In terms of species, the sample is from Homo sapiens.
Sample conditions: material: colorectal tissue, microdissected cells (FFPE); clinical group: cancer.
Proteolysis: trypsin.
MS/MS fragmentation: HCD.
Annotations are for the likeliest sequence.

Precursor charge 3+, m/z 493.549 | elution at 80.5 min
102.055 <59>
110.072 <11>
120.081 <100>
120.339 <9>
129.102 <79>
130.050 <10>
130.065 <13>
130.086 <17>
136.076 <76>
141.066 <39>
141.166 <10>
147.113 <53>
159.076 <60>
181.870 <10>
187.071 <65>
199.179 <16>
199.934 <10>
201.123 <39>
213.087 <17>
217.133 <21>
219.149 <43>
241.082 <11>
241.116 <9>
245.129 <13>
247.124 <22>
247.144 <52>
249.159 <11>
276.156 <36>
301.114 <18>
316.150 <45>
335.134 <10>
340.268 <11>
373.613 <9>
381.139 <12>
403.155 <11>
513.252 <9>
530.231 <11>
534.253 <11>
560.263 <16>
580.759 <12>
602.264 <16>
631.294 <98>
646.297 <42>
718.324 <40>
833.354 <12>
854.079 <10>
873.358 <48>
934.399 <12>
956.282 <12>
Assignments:
  147.113 y1
  276.156 y2
  631.294 y5
  316.150 y5++
  718.324 y6
  833.354 y7
  934.399 y8
  187.071 b2
  301.114 b3
  129.102 y1-H2O
  130.086 y1-NH3
  580.759 y10-H2O++
  381.139 b4-NH3
  159.076 a2
  217.133 internal PF-CO
  245.129 internal PF
  102.055 imm. E
  120.081 imm. F
First choice: GENPFTDSPEEEK (prob. 0.99)
Monoisotopic mass: 1477.6209 Da; Protein: A-kinase anchor protein 8-like (AKAP8L, Q9ULX6); Residues: 545-557; Taxon: Homo sapiens; Residues the ladder does not order: G1-E2, P4-F5, P9-E11